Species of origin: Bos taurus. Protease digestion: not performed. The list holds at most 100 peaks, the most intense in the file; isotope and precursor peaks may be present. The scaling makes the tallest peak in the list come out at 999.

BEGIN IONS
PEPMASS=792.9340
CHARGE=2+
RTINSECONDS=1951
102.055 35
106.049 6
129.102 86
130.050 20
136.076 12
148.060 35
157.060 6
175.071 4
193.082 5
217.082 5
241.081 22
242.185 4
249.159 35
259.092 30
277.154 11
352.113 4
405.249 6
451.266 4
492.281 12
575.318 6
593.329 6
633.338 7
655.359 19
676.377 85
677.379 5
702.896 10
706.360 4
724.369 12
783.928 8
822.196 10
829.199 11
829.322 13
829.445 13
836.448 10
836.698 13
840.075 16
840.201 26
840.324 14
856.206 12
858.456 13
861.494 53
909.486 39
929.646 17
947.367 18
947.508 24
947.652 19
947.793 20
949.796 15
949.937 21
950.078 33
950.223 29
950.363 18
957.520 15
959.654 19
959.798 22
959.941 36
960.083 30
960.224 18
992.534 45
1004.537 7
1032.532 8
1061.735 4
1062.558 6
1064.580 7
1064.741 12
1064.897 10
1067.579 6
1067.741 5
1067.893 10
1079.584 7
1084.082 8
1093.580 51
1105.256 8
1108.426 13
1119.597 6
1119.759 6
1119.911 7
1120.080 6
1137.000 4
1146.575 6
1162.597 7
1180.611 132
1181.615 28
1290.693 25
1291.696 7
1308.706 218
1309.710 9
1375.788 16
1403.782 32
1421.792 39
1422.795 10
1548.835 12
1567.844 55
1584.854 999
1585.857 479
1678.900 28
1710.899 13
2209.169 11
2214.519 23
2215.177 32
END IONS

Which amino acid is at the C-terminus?
It is tyrosine (Y).

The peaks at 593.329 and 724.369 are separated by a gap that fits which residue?
Subtraction gives 131.040, which matches the residue mass of methionine (M) (131.040).

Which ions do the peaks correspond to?
p	1584.854
p iso1	1585.857
y11	1308.706
y10	1180.611
y5	676.377
y7	861.494
y9	1093.580
y8	992.534
b8	909.486
y12	1421.792
a2	249.159
b12	1403.782
y10 iso1	1181.615
b11	1290.693
a12	1375.788
b4	492.281
b6	724.369
imm(Y)	136.076
b2	277.154
y12 iso1	1422.795
y11 iso1	1309.710
p-H2O++	783.928
y10-H2O	1162.597
b11 iso1	1291.696
b5	593.329
b3	405.249
b5-H2O	575.318
y5 iso1	677.379
y3	451.266
b6-H2O	706.360

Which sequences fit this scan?
YIKSTMGKPQRLY
ID confidence: very high